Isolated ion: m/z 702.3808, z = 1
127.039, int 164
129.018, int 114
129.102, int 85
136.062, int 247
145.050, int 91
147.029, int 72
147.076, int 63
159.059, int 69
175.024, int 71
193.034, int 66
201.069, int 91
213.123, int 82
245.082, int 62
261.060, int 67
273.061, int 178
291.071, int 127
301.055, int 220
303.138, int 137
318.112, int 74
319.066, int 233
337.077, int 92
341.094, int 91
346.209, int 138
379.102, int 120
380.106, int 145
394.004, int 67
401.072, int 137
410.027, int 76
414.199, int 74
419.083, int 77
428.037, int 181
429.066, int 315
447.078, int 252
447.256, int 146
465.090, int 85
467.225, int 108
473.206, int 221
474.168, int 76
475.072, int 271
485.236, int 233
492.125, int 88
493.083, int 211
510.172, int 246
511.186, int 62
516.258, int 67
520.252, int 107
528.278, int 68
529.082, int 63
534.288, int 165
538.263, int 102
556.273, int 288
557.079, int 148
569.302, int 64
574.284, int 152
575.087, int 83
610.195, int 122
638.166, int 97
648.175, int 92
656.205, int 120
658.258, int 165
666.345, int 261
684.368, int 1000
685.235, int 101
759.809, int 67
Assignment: PASTGAAK (confidence 99%)
Modified residues: none
Formula: C29H51N9O11
Bonds covered: 6 of 7
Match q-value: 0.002
Neutral mass: 701.374 Da
Residues whose order the peaks leave open: P1-A2
Peak identities:
y1-H2O: 129.102
y4: 346.209
b5: 414.199
y5: 447.256
b6-H2O: 467.225
b6: 485.236
a7: 528.278
y6: 534.288
b7-H2O: 538.263
b7: 556.273
p-H2O: 684.368

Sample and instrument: Sample organism: Homo sapiens. Experimental condition: strain: A375; material: melanoma cells; extract: MHC class I immunopeptides (mild acid elution); method: Orbitrap Astral, data dependent acquisition. No protease step here; the peptides were measured undigested. Fragmentation = HCD.